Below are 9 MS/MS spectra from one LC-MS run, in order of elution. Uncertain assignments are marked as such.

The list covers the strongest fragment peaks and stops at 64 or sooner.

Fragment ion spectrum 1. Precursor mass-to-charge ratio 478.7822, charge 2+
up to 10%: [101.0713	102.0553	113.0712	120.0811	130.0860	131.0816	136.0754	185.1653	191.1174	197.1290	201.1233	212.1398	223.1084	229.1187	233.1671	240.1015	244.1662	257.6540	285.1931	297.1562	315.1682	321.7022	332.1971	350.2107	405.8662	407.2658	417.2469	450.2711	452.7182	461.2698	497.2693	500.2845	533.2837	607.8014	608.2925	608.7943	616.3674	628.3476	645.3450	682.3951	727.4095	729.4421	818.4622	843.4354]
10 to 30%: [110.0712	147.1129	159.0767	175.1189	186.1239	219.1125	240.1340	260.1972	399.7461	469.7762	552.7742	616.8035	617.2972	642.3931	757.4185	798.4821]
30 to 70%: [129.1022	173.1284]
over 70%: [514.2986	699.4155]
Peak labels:
| m/z | ion |
|---|---|
| 175.1189 | y1 +R |
| 417.2469 | y3 +LE |
| 514.2986 | y4 +P |
| 257.6540 | y4^2 |
| 642.3931 | y5 +K |
| 321.7022 | y5^2 |
| 699.4155 | y6 +G |
| 350.2107 | y6^2 |
| 798.4821 | y7 +V |
| 399.7461 | y7^2 |
| 450.2711 | y8^2 +T |
| 159.0767 | b2 +GT |
| 315.1682 | b4 +VG |
| 497.2693 | y4-NH3 |
| 682.3951 | y6-NH3 |
| 240.1340 | b3-H2O |
| 297.1562 | b4-H2O |
| 131.0816 | a2 |
| 469.7762 | precursor-H2O^2 |
| 173.1284 | internal TV-CO |
| 186.1239 | internal GK |
| 201.1233 | internal TV |
| 285.1931 | internal VGK |
| 102.0553 | imm(E) |
Top hit: GTVGKPLER
Chance of being right: 99%
PTMs: none; Elemental formula: C41H73N13O13; Source protein: Long-chain-fatty-acid--CoA ligase (Celly_2547, F0RIM0); Position in protein: 386-394

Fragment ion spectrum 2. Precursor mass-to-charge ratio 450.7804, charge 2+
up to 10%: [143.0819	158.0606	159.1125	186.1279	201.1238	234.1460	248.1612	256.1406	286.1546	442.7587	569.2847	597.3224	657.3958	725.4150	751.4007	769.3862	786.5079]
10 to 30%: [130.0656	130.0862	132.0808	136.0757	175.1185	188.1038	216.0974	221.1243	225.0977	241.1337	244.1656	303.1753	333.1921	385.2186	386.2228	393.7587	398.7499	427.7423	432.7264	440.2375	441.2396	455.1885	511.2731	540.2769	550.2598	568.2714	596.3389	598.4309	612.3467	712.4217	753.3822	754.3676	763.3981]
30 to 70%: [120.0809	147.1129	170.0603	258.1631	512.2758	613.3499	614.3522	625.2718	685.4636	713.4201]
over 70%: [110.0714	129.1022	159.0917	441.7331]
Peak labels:
| m/z | ion |
|---|---|
| 147.1129 | y1 +K |
| 244.1656 | y2 +P |
| 598.4309 | y5 +LKL |
| 685.4636 | y6 +S |
| 786.5079 | y7 +T |
| 393.7587 | y7^2 |
| 216.0974 | b2 +NT |
| 657.3958 | b6 |
| 129.1022 | y1-H2O |
| 130.0862 | y1-NH3 |
| 188.1038 | a2 |
Top hit: NTSLKLPK
Chance of being right: 70%

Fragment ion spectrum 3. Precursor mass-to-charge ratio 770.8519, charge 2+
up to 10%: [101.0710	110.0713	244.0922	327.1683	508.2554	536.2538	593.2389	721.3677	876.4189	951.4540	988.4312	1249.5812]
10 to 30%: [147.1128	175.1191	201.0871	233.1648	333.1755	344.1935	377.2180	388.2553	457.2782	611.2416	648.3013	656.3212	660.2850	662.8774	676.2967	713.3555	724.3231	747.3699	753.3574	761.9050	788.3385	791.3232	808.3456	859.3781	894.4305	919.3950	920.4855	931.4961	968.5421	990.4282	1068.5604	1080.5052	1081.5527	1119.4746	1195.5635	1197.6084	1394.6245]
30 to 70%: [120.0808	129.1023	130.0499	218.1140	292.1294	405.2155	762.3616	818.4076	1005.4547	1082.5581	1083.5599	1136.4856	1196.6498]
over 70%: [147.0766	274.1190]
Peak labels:
| m/z | ion |
|---|---|
| 147.0766 | y1 +Q |
| 218.1140 | y2 +A |
| 1005.4547 | y9 |
| 1136.4856 | y10 +M |
| 1249.5812 | y11 +I |
| 292.1294 | b3 +GSF |
| 405.2155 | b4 +I |
| 536.2538 | b5 +M |
| 721.3677 | b7 +GK |
| 951.4540 | b9 +TE |
| 1080.5052 | b10 +E |
| 1394.6245 | b13 +DQA |
| 130.0499 | y1-NH3 |
| 201.0871 | y2-NH3 |
| 988.4312 | y9-NH3 |
| 1119.4746 | y10-NH3 |
| 274.1190 | b3-H2O |
| 377.2180 | a4 |
| 508.2554 | a5 |
| 244.0922 | internal DQ |
| 101.0710 | imm(Q) |
| 120.0808 | imm(F) |
Top hit: GSFIMGKTEEDQAQ
Chance of being right: 99%
PTMs: none; Elemental formula: C64H101N17O25S; Source protein: Gliding motility-associated lipoprotein GldK (Celly_0759, F0RCB4); Position in protein: 43-56

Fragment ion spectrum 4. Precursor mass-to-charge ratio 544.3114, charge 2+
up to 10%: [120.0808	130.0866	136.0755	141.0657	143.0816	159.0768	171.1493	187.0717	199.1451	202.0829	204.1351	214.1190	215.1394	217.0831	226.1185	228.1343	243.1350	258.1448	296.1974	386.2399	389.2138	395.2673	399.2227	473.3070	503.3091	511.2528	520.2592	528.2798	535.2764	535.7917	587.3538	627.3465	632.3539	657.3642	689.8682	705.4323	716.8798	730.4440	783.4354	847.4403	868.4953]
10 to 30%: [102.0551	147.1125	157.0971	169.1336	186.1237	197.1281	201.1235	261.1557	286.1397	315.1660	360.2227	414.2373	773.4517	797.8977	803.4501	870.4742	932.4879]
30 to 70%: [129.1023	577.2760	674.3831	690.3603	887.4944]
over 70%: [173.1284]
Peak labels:
| m/z | ion |
|---|---|
| 147.1125 | y1 +K |
| 261.1557 | y2 +N |
| 360.2227 | y3 +V |
| 473.3070 | y4 +L |
| 587.3538 | y5 +N |
| 674.3831 | y6 +S |
| 773.4517 | y7 +V |
| 887.4944 | y8 +N |
| 201.1235 | b2 +SL |
| 315.1660 | b3 +N |
| 414.2373 | b4 +V |
| 129.1023 | y1-H2O |
| 130.0866 | y1-NH3 |
| 870.4742 | y8-NH3 |
| 173.1284 | a2 |
| 386.2399 | a4 |
| 535.7917 | precursor-NH3^2 |
| 186.1237 | internal NV-CO |
| 202.0829 | internal SN |
| 214.1190 | internal NV |
| 228.1343 | internal LN |
Top hit: SLNVSNLVNK
Chance of being right: 99%
PTMs: none; Elemental formula: C46H82N14O16; Source protein: Putative membrane protein (Celly_1318, F0RHA4); Position in protein: 171-180

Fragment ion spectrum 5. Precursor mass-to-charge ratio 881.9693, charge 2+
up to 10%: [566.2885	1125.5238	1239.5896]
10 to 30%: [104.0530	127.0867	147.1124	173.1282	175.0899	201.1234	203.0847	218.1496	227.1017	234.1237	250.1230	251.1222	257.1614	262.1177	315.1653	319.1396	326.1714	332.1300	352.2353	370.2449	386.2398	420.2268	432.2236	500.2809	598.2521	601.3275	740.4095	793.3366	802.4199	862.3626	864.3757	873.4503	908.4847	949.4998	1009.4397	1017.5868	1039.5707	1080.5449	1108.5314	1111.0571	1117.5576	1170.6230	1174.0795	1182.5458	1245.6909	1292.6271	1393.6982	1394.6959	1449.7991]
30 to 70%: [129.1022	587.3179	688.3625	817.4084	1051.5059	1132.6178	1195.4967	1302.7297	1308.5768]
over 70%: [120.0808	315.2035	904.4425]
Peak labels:
| m/z | ion |
|---|---|
| 147.1124 | y1 +K |
| 250.1230 | y2 +C |
| 420.2268 | y4 +AV |
| 949.4998 | y9 |
| 1292.6271 | y12 +DEV |
| 1393.6982 | y13 +T |
| 257.1614 | b3 +AGK |
| 370.2449 | b4 +L |
| 566.2885 | b11^2 |
| 129.1022 | y1-H2O |
| 352.2353 | b4-H2O |
| 873.4503 | precursor-NH3^2 |
| 1394.6959 | y13 M+1 |
Top hit: AGKLTDEVTDTLVAVCK
Chance of being right: 85%
Source protein: ATP synthase subunit alpha (atpA, F0RHV5); Position in protein: 502-518

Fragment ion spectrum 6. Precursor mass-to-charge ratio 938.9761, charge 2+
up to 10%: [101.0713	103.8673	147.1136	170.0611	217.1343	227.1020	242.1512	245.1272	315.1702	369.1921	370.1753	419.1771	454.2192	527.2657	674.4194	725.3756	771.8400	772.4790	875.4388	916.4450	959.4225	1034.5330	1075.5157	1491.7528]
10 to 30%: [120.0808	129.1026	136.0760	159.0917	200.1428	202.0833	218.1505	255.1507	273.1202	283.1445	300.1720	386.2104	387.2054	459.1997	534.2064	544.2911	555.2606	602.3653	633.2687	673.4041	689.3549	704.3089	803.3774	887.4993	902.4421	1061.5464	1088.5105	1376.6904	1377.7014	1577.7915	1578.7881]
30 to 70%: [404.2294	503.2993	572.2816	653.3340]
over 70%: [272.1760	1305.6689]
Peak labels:
| m/z | ion |
|---|---|
| 147.1136 | y1 +K |
| 218.1505 | y2 +A |
| 404.2294 | y3 +W |
| 503.2993 | y4 +V |
| 602.3653 | y5 +V |
| 673.4041 | y6 +A |
| 772.4790 | y7 +V |
| 887.4993 | y8 +D |
| 1061.5464 | y9 +C[+71.0371] |
| 1305.6689 | y11 +PF |
| 653.3340 | y11^2 |
| 1376.6904 | y12 +A |
| 1577.7915 | y14 +SN |
| 300.1720 | b2 +WI |
| 387.2054 | b3 +S |
| 572.2816 | b5 +NA |
| 129.1026 | y1-H2O |
| 369.1921 | b3-H2O |
| 555.2606 | b5-NH3 |
| 272.1760 | a2 |
| 544.2911 | a5 |
| 202.0833 | internal SN |
| 217.1343 | internal PF-CO |
| 245.1272 | internal PF |
| 273.1202 | internal SNA |
| 370.1753 | internal SNAP |
| 419.1771 | internal PFC[+71.0371] |
| 534.2064 | internal PFC[+71.0371]D |
| 633.2687 | internal PFC[+71.0371]DV |
| 704.3089 | internal PFC[+71.0371]DVA |
| 120.0808 | imm(F) |
| 159.0917 | imm(W) |
| 1377.7014 | y12 M+1 |
| 1578.7881 | y14 M+1 |
Top hit: WISNAPFC[+71.0371]DVAVVWAK
Chance of being right: 90%
Source protein: Glutaryl-CoA dehydrogenase (Celly_1694, F0RAW2); Position in protein: 169-184

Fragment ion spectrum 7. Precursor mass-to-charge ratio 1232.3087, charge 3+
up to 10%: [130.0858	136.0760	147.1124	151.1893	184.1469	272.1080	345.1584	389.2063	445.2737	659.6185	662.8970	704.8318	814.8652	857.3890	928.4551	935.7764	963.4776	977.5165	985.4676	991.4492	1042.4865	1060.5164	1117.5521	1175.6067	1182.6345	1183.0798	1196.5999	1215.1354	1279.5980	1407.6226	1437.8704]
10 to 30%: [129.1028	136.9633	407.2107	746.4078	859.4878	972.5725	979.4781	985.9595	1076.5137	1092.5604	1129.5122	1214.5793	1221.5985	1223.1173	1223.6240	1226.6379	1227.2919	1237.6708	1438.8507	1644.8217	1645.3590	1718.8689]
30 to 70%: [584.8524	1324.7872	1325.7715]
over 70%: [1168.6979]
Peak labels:
| m/z | ion |
|---|---|
| 147.1124 | y1 +K |
| 746.4078 | y7 |
| 859.4878 | y8 +L |
| 972.5725 | y9 +I |
| 1168.6979 | y11 +PV |
| 584.8524 | y11^2 |
| 1324.7872 | y13 +GV |
| 662.8970 | y13^2 |
| 1437.8704 | y14 +I |
| 407.2107 | b3 +KMF |
| 979.4781 | b8 |
| 1092.5604 | b9 +L |
| 1221.5985 | b10 +E |
| 985.4676 | b17^2 |
| 129.1028 | y1-H2O |
| 130.0858 | y1-NH3 |
| 389.2063 | b3-H2O |
| 1644.8217 | b30-NH3^2 |
| 272.1080 | internal PC[+71.0371] |
| 345.1584 | internal C[+71.0371]IG |
| 136.0760 | imm(Y) |
Top hit: KMFPC[+71.0371]STLLEGEYGLNDLC[+71.0371]IGVPVILGKDGIEK selected as M+1
Chance of being right: 60%
Other possibilities: KMFPC[+71.0371]STLLEGEYGLN[+0.9840]DLC[+71.0371]IGVPVILGKDGIEK (15%)
The extra dalton could be deamidation or an isotope peak.

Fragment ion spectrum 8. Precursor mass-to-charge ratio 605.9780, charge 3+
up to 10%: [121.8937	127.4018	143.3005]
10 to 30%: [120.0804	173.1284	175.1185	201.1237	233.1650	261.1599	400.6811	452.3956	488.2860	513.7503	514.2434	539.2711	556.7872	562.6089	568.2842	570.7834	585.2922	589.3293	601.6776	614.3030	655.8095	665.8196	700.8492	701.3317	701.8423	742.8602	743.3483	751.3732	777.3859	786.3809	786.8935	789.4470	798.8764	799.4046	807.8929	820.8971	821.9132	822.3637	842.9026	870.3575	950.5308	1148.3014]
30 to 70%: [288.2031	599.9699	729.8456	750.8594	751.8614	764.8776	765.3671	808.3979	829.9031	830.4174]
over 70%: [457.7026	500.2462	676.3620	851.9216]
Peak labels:
| m/z | ion |
|---|---|
| 175.1185 | y1 +R |
| 288.2031 | y2 +L |
| 488.2860 | y4 +AE |
| 589.3293 | y5 +T |
| 676.3620 | y6 +S |
| 789.4470 | y7 +L |
| 665.8196 | y11^2 |
| 701.3317 | y12^2 +A |
| 751.8614 | y13^2 +T |
| 808.3979 | y14^2 +I |
| 539.2711 | y14^3 |
| 851.9216 | y15^2 +S |
| 568.2842 | y15^3 |
| 201.1237 | b2 +LS |
| 742.8602 | y13-H2O^2 |
| 743.3483 | y13-NH3^2 |
| 799.4046 | y14-H2O^2 |
| 173.1284 | a2 |
| 599.9699 | precursor-H2O^3 |
| 120.0804 | imm(F) |
Top hit: LSITAFENLLSTAELR with a calcium ion in place of two protons (+37.947 Da) (unlocalised)
Chance of being right: 90%
Source protein: Magnesium chelatase subunit Chll (Celly_2532, F0RIK5); Position in protein: 310-325

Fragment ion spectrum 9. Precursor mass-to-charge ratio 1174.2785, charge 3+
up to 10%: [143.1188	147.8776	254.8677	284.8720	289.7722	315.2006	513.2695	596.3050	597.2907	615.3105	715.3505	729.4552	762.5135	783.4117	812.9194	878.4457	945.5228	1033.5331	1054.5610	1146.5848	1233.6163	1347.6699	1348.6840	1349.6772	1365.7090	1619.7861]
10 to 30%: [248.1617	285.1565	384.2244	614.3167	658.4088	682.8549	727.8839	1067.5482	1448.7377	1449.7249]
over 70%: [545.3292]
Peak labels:
| m/z | ion |
|---|---|
| 248.1617 | y2 +TK |
| 545.3292 | y5 +PTV |
| 658.4088 | y6 +L |
| 729.4552 | y7 +A |
| 945.5228 | y9 +SE |
| 1146.5848 | y11 +NS |
| 1233.6163 | y12 +S |
| 1347.6699 | y13 +N |
| 1448.7377 | y14 +T |
| 285.1565 | b3 +VAN |
| 384.2244 | b4 +V |
| 513.2695 | b5 +E |
| 614.3167 | b6 +T |
| 1067.5482 | b10 |
| 596.3050 | b6-H2O |
| 597.2907 | b6-NH3 |
| 1365.7090 | b13-NH3 |
| 143.1188 | a2 |
| 1348.6840 | y13 M+1 |
| 1349.6772 | y13 M+2 |
Top hit: VANVETPENITTIASTM[Oxidation]LGLTNSNSSEALPTVTK selected as M+1
Chance of being right: 75%
Other possibilities: VANVETPENITTIASTM[Oxidation]LGLTN[Deamidated]SNSSEALPTVTK (10%)
The extra dalton could be deamidation or an isotope peak.
Source protein: Cytochrome c domain-containing protein (Celly_0450, F0R9G3); Position in protein: 269-302

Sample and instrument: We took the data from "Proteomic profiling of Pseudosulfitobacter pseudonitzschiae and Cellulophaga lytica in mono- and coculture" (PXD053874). The study covers Cellulophaga lytica and Pseudosulfitobacter pseudonitzschiae. Experimental condition: material: cells from agar colonies; medium: RMAR agar (1.2% agar). Peptides were generated by digestion with trypsin. Spectra were recorded on Orbitrap Exploris 480 using HCD fragmentation.